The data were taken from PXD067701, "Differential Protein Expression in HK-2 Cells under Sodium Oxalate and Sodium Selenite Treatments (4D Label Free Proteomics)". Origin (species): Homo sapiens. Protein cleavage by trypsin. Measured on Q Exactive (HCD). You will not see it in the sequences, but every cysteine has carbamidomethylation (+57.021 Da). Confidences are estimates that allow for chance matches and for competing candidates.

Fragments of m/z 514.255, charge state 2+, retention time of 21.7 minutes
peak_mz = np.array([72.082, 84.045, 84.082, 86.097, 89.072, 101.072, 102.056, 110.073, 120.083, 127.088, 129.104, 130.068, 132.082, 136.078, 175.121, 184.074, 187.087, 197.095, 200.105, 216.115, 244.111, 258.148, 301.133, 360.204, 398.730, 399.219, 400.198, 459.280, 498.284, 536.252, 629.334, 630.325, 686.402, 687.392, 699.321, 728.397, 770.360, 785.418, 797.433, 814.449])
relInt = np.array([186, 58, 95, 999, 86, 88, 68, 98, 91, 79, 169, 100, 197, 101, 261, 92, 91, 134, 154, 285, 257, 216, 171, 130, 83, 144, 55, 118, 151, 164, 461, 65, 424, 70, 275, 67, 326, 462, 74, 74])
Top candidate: SGLAYTMER (98%)
Chemical formula: C43H70N12O15S | Share of listed intensity explained: 34% | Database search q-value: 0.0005 | From protein: Glutamate dehydrogenase 1, mitochondrial (GLUD1, P00367) | Position in protein: 508-516 | Observed mass: 1026.495 Da | Residues whose order the peaks leave open: S1-L3, T6-E8
Identified fragments:
  84.045 Imm-E-H2O
  86.097 Imm-L/I
  102.056 Imm-E
  136.078 Imm-Y
  175.121 y1
  258.148 b3
  536.252 y4
  699.321 y5
  770.360 y6